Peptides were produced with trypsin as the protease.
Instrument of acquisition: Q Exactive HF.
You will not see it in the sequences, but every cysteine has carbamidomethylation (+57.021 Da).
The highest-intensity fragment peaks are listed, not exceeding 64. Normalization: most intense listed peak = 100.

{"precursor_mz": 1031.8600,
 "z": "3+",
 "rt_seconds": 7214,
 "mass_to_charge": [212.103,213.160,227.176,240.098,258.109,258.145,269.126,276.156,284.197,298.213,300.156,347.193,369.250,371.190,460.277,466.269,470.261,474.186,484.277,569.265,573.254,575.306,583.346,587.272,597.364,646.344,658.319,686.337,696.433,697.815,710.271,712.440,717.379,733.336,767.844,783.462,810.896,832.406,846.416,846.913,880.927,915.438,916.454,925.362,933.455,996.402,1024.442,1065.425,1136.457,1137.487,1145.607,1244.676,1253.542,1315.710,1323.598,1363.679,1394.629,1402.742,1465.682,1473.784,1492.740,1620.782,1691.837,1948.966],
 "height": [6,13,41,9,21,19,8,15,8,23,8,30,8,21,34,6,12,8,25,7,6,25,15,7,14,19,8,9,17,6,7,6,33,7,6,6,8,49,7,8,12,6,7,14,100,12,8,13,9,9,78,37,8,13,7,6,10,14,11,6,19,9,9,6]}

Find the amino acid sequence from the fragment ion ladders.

With m/z 1031.8600 and charge 3+, the precursor has a neutral mass of 3092.558 Da.

y series, reading in from the C-terminus, initial value water plus a proton (19.018):
y2 276.156: +257.138 = a gap that fits E + K, or R + T (order open)
y3 347.193: +71.037 = A
y4 460.277: +113.084 = L/I
y5 575.306: +115.029 = D
y6 646.344: +71.038 = A
y7 717.379: +71.035 = A
y8 832.406: +115.027 = D
y9 933.455: +101.049 = T
y11 1145.607: +212.152 = a gap that fits L/I + V (order open)
y12 1244.676: +99.069 = V
y13 1315.710: +71.034 = A
y14 1402.742: +87.032 = S
y15 1473.784: +71.042 = A
Spacing between the final y ion and MH+: 1619.78 = a gap of unknown composition

b series | from N-terminus | start H+ (1.007):
b2 227.176: +226.169 = maybe L/I + L/I
b3 298.213: +71.037 = A
b4 369.250: +71.037 = A
b5 484.277: +115.027 = D
b6 597.364: +113.087 = L/I
b7 696.433: +99.069 = V
b8 783.462: +87.029 = S
b(n) 1363.679: +580.217 = a gap of unknown composition
b(n) 1492.740: +129.061 = E
b(n) 1620.782: +128.042 = Q
b(n) 1691.837: +71.055 = A
b(n) 1948.966: +257.129 = a gap that fits A + W, or E + K, or R + T (order open)

That gives [226.169]AADLVS[580.217]EQASAV[212.152]TDAADLA[257.138]; these steps do not settle the rest. Each L may be isoleucine.

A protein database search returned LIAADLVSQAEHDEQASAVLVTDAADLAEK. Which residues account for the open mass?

- LI: calculated 226.168, observed 226.169
- QAEHD: calculated 580.224, observed 580.217
- LV: calculated 212.152, observed 212.152
- EK: calculated 257.138, observed 257.138
The peptide's calculated mass is 3092.551 Da.

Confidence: confident
Fragment ions: 276.156 y2, 347.193 y3, 460.277 y4, 575.306 y5, 646.344 y6, 717.379 y7, 832.406 y8, 933.455 y9, 1145.607 y11, 1244.676 y12, 1315.710 y13, 1402.742 y14, 1473.784 y15, 227.176 b2, 298.213 b3, 369.250 b4, 484.277 b5, 597.364 b6, 696.433 b7, 783.462 b8, 1363.679 b13, 1492.740 b14, 1620.782 b15, 810.896 b15(2+), 1691.837 b16, 846.416 b16(2+), 1948.966 b19, 258.145 y2-H2O, 915.438 y9-H2O, 466.269 b5-H2O, 880.927 b17-H2O(2+), 916.454 b18-H2O(2+), 213.160 internal LV, 240.098 internal EQ-H2O, 258.109 internal EQ, 284.197 internal AVL, 300.156 internal ADL, 371.190 internal IAAD, 846.913 b16(2+) iso1